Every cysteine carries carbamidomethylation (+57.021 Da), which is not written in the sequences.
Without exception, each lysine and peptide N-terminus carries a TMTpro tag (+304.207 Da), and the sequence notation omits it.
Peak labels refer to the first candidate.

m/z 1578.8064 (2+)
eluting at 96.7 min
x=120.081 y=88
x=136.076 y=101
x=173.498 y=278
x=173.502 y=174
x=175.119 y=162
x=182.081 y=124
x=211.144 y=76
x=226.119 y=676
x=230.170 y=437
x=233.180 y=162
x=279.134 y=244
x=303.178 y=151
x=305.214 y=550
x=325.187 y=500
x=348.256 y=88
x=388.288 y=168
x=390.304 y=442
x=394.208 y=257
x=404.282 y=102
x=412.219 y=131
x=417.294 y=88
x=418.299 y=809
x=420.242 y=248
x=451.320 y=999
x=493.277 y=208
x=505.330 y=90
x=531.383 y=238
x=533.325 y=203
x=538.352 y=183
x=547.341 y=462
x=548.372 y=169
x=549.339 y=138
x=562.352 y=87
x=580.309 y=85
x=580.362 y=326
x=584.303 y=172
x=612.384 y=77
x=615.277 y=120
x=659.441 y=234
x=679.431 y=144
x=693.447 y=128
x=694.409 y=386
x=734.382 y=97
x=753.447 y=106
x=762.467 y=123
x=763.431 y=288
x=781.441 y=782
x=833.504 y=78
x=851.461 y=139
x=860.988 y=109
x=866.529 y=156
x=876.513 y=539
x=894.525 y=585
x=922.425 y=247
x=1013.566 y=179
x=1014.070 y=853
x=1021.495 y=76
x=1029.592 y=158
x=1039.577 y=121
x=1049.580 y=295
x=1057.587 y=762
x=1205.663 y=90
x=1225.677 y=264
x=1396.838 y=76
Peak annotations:
451.320	y1
580.362	y2
679.431	y3
1039.577	y6
418.299	b1
531.383	b2
659.441	b3
833.504	b5
1049.580	b7
1205.663	b9
562.352	y2-H2O
762.467	y4-CH4SO
876.513	y5-CH4SO
390.304	a1
120.081	imm(F)
136.076	imm(Y)
305.214	tag ion
Top hit: ILQSSSEVGYDAMLGDFVNM[Oxidation]VEK
Estimated confidence: 0.75
Runners-up: ILQSSSEVGYDAM[Oxidation]LGDFVNMVEK 0.10

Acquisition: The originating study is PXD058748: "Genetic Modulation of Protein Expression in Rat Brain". Organism(s): Rattus norvegicus. Sample conditions: material: whole brain. Proteins were cut into peptides with trypsin. Note that the data were acquired on Orbitrap Fusion with HCD fragmentation.